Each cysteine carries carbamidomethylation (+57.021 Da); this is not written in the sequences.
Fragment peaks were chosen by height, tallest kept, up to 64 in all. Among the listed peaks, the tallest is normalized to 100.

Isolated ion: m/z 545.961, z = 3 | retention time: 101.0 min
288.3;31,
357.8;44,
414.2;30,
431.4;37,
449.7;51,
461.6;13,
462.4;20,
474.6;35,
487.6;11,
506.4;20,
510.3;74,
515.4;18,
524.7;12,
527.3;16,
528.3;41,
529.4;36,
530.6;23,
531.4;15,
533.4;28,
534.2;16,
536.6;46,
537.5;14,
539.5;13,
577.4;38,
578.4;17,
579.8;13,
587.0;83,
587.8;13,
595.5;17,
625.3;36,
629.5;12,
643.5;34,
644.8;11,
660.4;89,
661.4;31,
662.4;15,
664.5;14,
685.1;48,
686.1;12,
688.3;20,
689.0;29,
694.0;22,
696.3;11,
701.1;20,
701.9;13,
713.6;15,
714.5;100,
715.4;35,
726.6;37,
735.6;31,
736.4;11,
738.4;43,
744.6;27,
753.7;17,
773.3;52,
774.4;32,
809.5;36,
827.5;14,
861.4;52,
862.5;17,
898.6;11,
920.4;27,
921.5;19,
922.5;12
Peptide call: M[+15.9949]KDLPIIALDFESK
Confidence in the match: very strong, 99%
Could also be: none found
Modifications: oxidation on M1 | Molecular formula: C74H122N16O23S | Calculated mass: 1634.8589 Da | Matched intensity: 27% | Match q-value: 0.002 | Stretches of unproven order: M1-I6, F11-K14
Marked peaks: 510.3 y4+ | 625.3 y5+ | 738.4 y6+ | 809.5 y7+ | 714.5 b6+ | 357.8 b6++ | 827.5 b7+ | 414.2 b7++ | 898.6 b8+ | 449.7 b8++ | 506.4 b9++ | 715.4 b6+ iso1

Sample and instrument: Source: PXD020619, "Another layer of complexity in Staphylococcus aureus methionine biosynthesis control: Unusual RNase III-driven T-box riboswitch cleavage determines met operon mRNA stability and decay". Origin (species): Staphylococcus aureus subsp. aureus str. Newman. Recorded for this sample: strain: Newman; material: cells; medium: chemically defined medium without methionine; treatment: methionine addition after methionine deprivation; dose: 10 mM methionine; time: 60 min after methionine addition; method: Orbitrap Elite, label-free. Protease: trypsin. The spectra were recorded with CID fragmentation. The fragment scans are low resolution (about ±0.5 m/z).